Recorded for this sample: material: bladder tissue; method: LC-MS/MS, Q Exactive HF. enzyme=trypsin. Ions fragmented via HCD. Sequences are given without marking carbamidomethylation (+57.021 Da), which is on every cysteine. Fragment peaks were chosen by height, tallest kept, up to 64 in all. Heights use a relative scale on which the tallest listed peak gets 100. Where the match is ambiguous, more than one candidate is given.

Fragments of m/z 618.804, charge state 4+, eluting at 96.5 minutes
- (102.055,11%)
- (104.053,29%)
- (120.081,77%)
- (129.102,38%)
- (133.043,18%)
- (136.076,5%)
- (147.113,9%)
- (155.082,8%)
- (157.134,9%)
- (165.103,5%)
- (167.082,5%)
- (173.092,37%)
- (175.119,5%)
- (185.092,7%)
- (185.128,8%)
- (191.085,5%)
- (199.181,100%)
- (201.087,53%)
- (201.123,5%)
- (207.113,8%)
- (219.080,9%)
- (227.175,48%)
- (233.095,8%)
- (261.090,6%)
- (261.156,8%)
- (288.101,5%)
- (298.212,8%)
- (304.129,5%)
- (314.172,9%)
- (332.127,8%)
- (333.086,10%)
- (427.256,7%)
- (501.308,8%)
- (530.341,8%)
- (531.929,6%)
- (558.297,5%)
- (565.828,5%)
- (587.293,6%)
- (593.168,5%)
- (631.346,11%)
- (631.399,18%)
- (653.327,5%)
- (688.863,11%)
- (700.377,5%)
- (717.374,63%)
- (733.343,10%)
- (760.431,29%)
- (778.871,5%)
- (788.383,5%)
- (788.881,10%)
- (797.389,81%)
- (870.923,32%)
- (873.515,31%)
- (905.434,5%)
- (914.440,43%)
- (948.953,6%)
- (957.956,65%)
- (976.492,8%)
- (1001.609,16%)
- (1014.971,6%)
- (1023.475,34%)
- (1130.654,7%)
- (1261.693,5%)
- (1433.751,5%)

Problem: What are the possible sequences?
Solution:
1) LLAEMSSFCGDMEKLETNLRK | 99%

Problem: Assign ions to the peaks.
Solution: 102.06 immonium E, 104.05 immonium M, 120.08 immonium F, 129.10 y1-H2O, 133.04 immonium C(cam), 147.11 y1, 157.13 internal LA-CO, 173.09 internal AE-CO, 185.13 internal LA, 191.09 internal MS-CO, 199.18 a2, 201.09 internal AE, 219.08 internal MS, 227.18 b2, 233.10 internal EM-CO, 261.09 internal EM, 298.21 b3, 314.17 internal LAE, 332.13 internal AEM, 333.09 internal CGD, 427.26 b4, 501.31 y8²⁺, 530.34 y4, 531.93 y13³⁺, 558.30 b5, 565.83 y9²⁺, 631.35 y10²⁺, 688.86 y11²⁺, 717.37 y12²⁺, 760.43 y6, 788.38 y13-H2O²⁺, 788.88 y13-NH3²⁺, 797.39 y13²⁺, 870.92 y14²⁺, 873.52 y7, 905.43 y15-H2O²⁺, 914.44 y15²⁺, 948.95 y16-H2O²⁺, 957.96 y16²⁺, 1001.61 y8, 1014.97 y17-NH3²⁺, 1023.48 y17²⁺, 1130.65 y9, 1261.69 y10, 1433.75 y12

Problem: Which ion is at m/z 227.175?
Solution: You are looking at b2 at m/z 227.175, which corresponds to the first 2 residues (LL), charge 1+.

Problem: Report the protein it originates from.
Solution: Apoptosis inhibitor 5 (API5, Q9BZZ5), residues 289 to 309.

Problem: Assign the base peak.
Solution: The identity of the m/z 199.181 peak is a2: the first 2 residues (LL), charge 1+, minus CO.

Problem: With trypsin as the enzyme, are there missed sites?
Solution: 2, located after K14 and R20.